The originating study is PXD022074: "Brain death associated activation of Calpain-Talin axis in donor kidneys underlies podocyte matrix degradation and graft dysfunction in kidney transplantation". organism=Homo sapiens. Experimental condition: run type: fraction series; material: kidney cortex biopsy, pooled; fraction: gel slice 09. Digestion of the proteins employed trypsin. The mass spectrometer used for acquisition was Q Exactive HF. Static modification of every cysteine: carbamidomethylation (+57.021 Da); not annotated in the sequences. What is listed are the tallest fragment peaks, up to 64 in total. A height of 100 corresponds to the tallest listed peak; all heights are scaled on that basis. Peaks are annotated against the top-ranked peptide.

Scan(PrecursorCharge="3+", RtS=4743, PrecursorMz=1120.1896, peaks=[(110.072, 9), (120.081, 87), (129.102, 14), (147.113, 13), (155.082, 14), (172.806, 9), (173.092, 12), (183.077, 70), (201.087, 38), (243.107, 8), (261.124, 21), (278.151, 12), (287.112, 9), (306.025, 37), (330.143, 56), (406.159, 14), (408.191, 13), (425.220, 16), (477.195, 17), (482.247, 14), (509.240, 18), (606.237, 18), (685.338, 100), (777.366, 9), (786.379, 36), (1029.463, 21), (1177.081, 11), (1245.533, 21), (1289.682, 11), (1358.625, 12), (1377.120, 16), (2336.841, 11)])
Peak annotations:
147.113,y1
278.151,y2
425.220,y3
685.338,y5
786.379,y6
1029.463,y8
1245.533,y10
1358.625,y11
1177.081,y19++
201.087,b2
477.195,b4
606.237,b5
129.102,y1-H2O
261.124,y2-NH3
408.191,y3-NH3
183.077,b2-H2O
330.143,b3-H2O
1377.120,b24-H2O++
173.092,a2
243.107,internal NQ
406.159,internal FEE
509.240,internal TPYF
110.072,Imm-H
120.081,Imm-F
Peptide matches:
  (+42.01)-ASFEEASNQLINHIEQFLDTNETPYFMK, probability 40%
  something unlisted, probability 60%
Measured neutral mass: 3357.547 Da